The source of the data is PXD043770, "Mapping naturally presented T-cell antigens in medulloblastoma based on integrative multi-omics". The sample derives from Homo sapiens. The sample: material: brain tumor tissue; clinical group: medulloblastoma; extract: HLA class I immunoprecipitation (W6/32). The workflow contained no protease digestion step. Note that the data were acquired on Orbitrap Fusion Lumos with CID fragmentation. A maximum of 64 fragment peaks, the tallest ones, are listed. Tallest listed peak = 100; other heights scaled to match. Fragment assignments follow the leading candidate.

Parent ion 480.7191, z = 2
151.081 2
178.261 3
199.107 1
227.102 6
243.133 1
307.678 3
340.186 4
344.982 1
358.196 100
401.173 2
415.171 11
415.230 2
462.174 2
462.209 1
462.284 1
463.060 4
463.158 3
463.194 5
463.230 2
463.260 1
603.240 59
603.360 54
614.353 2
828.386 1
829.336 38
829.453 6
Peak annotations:
- 358.196: y(3)
- 603.240: b(5)
- 829.336: b(7)
- 227.102: int. PE
- 340.186: y(3)-H2O
- 828.386: y(7)-NH3
- 243.133: y(2)-H2O
- 199.107: int. PE-CO
Candidate sequences:
- DPDFQPEL - highly likely, 85%
Mods: none | Formula: C43H61N9O16 | Calculated monoisotopic mass: 959.4236 Da | Precursor mass error: +0.0 ppm | Intensity explained: 67% | Backbone bonds with an ion: 2 of 7 | Source protein: Thioredoxin-like protein 1 (TXNL1, O43396) | Residues the ladder does not order: D1-Q5, P6-E7